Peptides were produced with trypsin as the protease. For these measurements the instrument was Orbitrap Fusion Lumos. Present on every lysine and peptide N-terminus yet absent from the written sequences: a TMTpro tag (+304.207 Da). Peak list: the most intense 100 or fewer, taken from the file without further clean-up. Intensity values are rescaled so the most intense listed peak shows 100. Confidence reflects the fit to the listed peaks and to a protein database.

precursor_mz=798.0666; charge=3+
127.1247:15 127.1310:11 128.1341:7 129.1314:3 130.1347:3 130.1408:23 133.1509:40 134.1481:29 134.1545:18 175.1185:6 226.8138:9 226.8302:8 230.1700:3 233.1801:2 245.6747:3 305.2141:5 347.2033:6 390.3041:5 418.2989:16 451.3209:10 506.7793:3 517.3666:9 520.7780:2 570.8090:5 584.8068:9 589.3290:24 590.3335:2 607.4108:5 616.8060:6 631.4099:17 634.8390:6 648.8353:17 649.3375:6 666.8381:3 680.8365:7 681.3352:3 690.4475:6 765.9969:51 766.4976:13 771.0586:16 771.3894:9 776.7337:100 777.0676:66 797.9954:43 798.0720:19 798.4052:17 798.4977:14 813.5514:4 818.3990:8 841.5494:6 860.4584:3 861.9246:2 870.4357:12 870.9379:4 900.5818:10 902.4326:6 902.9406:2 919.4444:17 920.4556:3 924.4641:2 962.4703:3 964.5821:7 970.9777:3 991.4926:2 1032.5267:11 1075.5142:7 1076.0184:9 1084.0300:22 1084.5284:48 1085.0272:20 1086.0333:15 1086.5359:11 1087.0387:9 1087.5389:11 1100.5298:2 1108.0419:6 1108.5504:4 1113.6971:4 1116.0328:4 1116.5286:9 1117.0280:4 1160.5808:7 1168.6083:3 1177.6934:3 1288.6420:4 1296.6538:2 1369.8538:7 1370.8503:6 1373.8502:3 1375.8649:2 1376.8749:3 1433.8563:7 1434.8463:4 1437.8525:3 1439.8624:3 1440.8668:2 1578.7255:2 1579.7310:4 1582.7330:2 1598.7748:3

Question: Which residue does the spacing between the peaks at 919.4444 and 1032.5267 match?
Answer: Taking the difference yields 113.0823, in agreement with leucine or isoleucine (L/I), residue mass 113.0841.

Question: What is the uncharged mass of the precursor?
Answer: It is 2391.178 Da, since (m/z − 1.00728) × 3 gives that value.

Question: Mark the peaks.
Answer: y1 175.1185, y3 347.2033, y5 589.3290, y7 818.3990, y8 919.4444, y9 1032.5267, y10 1160.5808, y11 1288.6420, y13 1598.7748, y16++ 970.9777, b7++ 616.8060, b8++ 680.8365, b12++ 902.4326, y16-NH3++ 962.4703, b5-NH3 924.4641, b7-CH4SO 1168.6083, b16-H2O++ 1100.5298, prec-CH4SO+++ 776.7337, prec+++ 798.0720, cleaved tag 305.2141, reporter 127.1247, reporter 127.1310, reporter 128.1341, reporter 129.1314, reporter 130.1347, reporter 130.1408, reporter 133.1509, reporter 134.1481, reporter 134.1545, y5 M+1 590.3335, b8++ M+1 681.3352, prec-CH4SO+++ M+1 777.0676, prec+++ M+1 798.4052, b12++ M+1 902.9406, y8 M+1 920.4556

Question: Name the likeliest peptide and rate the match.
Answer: M[Oxidation]RGEFYQQLTNDLETAR
ID confidence: almost certain
Other possibilities: n/a

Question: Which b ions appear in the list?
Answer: b7, b8 and b12.

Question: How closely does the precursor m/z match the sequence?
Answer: The theoretical value, m/z 798.0677, yields a relative error of -1.4 ppm.

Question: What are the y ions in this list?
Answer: y1, y3, y5, y7, y8, y9, y10, y11, y13 and y16.

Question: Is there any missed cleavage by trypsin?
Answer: Cleavage was missed after R2, for a total of 1.